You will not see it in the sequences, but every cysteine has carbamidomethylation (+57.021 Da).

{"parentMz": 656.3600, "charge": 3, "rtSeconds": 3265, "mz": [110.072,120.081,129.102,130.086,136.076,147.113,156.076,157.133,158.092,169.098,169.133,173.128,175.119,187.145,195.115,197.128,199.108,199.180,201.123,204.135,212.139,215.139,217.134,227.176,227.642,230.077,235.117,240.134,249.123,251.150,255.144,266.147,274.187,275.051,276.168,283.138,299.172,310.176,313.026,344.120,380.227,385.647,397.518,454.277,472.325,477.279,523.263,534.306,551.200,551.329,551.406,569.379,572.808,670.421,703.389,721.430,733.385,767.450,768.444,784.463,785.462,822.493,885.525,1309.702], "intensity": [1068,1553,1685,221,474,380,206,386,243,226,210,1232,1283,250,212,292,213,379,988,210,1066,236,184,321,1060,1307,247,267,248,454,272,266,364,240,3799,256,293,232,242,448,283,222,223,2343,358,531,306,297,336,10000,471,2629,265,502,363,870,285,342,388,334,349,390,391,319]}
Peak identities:
m/z 175.12: y1 +R
m/z 274.19: y2 +V
m/z 472.33: y4 +VV
m/z 569.38: y5 +P
m/z 670.42: y6 +T
m/z 785.46: y7 +N[Deamidated]
m/z 169.10: b2 +PA
m/z 266.15: b3 +P
m/z 158.09: y1-NH3
m/z 767.45: y7-H2O
Peptide: PAPRVIRCMTN[Deamidated]TPVVVR (80%) or PAPRVIRCMTNTPVVVR picked at isotope +1 (10%)
A deamidated peptide is hard to tell from a heavier isotope of the unmodified one.
From protein: Pyrroline-5-carboxylate reductase 1, mitochondrial (PYCR1, P32322); Neutral mass: 1966.058 Da

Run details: The material is from Homo sapiens. Cleaved with trypsin. Method used for fragmentation: HCD.